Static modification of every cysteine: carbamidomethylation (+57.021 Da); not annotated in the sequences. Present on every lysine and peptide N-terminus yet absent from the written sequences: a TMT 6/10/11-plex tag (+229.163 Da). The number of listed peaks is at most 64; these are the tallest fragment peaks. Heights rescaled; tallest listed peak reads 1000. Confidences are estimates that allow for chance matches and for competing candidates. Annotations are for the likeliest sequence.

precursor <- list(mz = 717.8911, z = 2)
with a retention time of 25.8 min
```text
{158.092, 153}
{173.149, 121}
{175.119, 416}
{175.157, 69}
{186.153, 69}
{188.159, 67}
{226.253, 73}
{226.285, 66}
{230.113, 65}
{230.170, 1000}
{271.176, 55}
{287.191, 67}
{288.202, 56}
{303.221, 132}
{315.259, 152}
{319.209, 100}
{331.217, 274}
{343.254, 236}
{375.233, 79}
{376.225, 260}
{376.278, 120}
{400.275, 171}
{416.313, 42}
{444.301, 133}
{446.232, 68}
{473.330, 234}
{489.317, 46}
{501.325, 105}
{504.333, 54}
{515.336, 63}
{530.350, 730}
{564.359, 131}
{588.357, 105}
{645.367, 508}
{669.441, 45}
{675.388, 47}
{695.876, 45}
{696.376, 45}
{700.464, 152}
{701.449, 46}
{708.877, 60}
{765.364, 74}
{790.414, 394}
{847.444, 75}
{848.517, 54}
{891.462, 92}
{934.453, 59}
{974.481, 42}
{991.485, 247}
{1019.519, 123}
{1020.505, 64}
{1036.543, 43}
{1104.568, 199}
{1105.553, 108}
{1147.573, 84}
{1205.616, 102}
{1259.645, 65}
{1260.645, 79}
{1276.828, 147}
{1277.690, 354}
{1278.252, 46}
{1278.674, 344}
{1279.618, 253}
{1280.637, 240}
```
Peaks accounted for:
y1 175.119
y2 288.202
y5 645.367
y8 934.453
y9 991.485
y10 1104.568
b1 331.217
b2 444.301
b3 501.325
b4 588.357
b5 675.388
b6 790.414
b7 891.462
b8 1019.519
b9 1147.573
b10 1260.645
y1-NH3 158.092
y2-NH3 271.176
a1 303.221
a2 416.313
a3 473.330
p-H2O++ 708.877
whole tag 230.170
Possible sequences:
1. TLGSSDTQQLR, 0.99
Formula: C56[13C]4H104N17[15N]O22
Matched intensity: 47%
Cleavages seen: 10 of 10
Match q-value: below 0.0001
Organism: Homo sapiens
Residues the ladder does not order: none

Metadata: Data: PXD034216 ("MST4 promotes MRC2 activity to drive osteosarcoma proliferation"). Derived from Homo sapiens. The peptides come from proteins digested with trypsin. Acquisition details: instrument Orbitrap Fusion, fragmentation HCD.